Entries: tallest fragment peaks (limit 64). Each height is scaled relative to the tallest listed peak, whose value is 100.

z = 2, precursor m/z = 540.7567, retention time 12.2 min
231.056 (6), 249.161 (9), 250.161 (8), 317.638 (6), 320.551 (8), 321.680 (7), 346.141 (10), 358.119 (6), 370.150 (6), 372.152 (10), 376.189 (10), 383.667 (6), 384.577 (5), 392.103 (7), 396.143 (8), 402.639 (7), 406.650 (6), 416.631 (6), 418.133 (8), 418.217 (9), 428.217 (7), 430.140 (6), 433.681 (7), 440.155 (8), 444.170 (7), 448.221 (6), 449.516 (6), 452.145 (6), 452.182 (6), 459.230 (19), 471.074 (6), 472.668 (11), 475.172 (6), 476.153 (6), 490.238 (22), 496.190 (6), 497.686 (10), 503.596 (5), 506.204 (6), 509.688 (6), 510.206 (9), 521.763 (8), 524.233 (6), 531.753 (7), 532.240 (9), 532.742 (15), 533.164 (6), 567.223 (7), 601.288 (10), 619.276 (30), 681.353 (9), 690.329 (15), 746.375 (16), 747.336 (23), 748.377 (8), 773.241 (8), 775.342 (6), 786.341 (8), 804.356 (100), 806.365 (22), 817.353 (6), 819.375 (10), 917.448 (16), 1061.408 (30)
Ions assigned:
  490.238 y5
  619.276 y6 +E
  690.329 y7 +A
  747.336 y8 +G
  804.356 y9 +G
  917.448 y10 +L
  459.230 y10++
  786.341 y9-H2O
  249.161 a2
  531.753 parent-H2O++
  532.240 parent-NH3++
Peptide call: YLGGAEGSGNR
Reliability: 0.99
Modified residues: none
Chemical formula: C44H69N15O17
Theoretical neutral mass: 1079.4996 Da
From protein: TonB-dependent outer membrane receptor (CCNA_01695, A0A0H3C771)
Position in protein: 120-130

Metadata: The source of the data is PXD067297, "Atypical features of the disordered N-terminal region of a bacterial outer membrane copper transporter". Material from Caulobacter vibrioides NA1000 was analysed. Recorded for this sample: strain: NA1000; medium: PYE. The proteins underwent trypsin digestion. The mass spectrometer was timsTOF Pro.